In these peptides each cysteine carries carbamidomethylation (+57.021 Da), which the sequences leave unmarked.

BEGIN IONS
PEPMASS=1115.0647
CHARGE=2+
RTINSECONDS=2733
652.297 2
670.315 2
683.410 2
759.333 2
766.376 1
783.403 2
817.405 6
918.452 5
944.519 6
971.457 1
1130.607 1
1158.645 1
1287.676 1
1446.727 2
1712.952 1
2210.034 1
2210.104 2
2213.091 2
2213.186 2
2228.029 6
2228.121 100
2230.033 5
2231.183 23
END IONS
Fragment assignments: 817.405: y8, 918.452: y9, 1130.607: y11, 1446.727: y14, 670.315: b6, 783.403: b7, 971.457: b9, 766.376: b7-NH3
Peptide: ENAQNIIGMQLVTPQTSAEGK, probability 0.90
Mods: none
Calculated mass: 2228.1107 Da
Error: +1.9 ppm
Share of listed intensity explained: 12%
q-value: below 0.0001
Protein: Succinate--CoA ligase [ADP-forming] subunit beta (sucC, A0A3M7L5H1)
Location: 75-95
Neutral mass: 2228.115 Da
Order not fixed by the main ion series: E1-I6, G8-M9, L11-V12, P14-K21

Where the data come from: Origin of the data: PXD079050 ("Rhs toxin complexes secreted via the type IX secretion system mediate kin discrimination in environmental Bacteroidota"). The specimen is from Chryseobacterium nematophagum. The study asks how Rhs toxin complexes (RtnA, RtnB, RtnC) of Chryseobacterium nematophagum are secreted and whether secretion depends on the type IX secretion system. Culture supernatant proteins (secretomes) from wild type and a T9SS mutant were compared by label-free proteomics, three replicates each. Sample details: material: culture supernatant (secreted proteins); genotype: wild type; time: overnight culture; extract: TCA precipitation. Proteins were proteolysed with trypsin. Analysis was carried out on timsTOF HT.